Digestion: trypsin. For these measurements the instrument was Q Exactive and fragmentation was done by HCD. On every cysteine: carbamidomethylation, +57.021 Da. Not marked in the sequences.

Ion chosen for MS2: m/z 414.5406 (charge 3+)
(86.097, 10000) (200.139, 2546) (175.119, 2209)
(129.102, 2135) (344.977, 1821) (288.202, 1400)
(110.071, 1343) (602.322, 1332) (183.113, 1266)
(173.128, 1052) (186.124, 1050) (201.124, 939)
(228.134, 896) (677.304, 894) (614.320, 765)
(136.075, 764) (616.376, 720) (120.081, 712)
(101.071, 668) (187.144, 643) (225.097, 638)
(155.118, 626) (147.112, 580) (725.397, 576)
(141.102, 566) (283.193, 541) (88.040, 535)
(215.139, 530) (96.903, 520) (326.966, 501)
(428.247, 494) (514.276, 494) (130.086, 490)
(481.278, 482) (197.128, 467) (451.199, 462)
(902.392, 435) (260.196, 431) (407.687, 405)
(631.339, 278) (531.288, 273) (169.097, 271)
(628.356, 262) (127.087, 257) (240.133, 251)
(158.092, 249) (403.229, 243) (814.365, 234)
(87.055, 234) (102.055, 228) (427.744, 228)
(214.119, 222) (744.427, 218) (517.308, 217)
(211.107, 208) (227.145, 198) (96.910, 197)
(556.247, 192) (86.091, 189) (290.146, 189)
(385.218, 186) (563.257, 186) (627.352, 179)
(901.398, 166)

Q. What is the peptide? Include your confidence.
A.
* LNISHNCLDR (prob. 0.99)

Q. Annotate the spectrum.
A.
  175.119 y(1)
  290.146 y(2)
  403.229 y(3)
  563.257 y(4)
  677.304 y(5)
  814.365 y(6)
  407.687 y(6)++
  901.398 y(7)
  451.199 y(7)++
  228.134 b(2)
  428.247 b(4)
  158.092 y(1)-NH3
  385.218 y(3)-H2O
  556.247 y(9)-NH3++
  211.107 b(2)-NH3
  200.139 a(2)
  173.128 int IS-CO
  183.113 int IS-H2O
  201.124 int IS
  225.097 int SH
  86.097 imm. L/I
  87.055 imm. N
  88.040 imm. D
  110.071 imm. H

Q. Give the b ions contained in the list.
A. b2 and b4.

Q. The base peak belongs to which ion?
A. The signal at m/z 86.097 corresponds to imm. L/I, namely the immonium ion of leucine or isoleucine.